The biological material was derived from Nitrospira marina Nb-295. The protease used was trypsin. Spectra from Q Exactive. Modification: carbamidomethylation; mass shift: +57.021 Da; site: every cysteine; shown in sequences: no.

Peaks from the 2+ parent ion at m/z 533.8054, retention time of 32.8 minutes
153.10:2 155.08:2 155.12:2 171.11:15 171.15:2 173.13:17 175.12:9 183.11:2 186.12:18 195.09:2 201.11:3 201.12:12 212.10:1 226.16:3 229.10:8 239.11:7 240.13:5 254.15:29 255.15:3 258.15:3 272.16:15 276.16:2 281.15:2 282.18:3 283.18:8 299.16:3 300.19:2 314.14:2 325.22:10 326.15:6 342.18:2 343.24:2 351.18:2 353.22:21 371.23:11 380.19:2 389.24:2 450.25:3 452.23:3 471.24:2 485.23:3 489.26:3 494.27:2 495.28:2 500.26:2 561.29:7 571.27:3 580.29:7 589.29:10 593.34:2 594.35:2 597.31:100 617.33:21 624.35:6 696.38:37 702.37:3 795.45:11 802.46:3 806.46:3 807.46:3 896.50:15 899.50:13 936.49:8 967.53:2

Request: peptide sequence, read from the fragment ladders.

Precursor record: m/z 533.8054 | charge 2+ | neutral mass 1065.596 Da.

y series (read from the C-terminus; start 19.018, water plus a proton):
y1 175.12: +156.10 = R
y ion 500.26: +325.14 = a gap, not read here
y ion 597.31: +97.05 = P
y ion 696.38: +99.07 = V
y ion 896.50: +200.12 = a gap that could be L/I + S, or T + V
y ion 967.53: +71.03 = A
MH+ - last y ion: 99.07 = V

b ions read from the N-terminal end; the starting point is a proton (1.007):
b2 171.11: +170.10 = a gap that could be A + V, or G + L/I
b3 272.16: +101.05 = T
b4 371.23: +99.07 = V

These steps get as far as VATVVP[325.14 Da]R, leaving the gaps open.

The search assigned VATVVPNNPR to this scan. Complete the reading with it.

325.14 = NNP (calculated 325.139)
Total: 1065.593 Da calculated, 1065.596 Da from the precursor.

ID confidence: secure, 99%
Fragment assignments:
153.10  b2-H2O
171.11  b2
173.13  TV-CO internal
175.12  y1
183.11  TV-H2O internal
201.12  TV internal
212.10  PN internal
254.15  b3-H2O
255.15  y2-NH3
272.16  b3
282.18  TVV-H2O internal
299.16  y5++
300.19  TVV internal
326.15  PNN internal
343.24  a4
353.22  b4-H2O
371.23  b4
500.26  y4
580.29  y5-NH3
597.31  y5
696.38  y6
896.50  y8
967.53  y9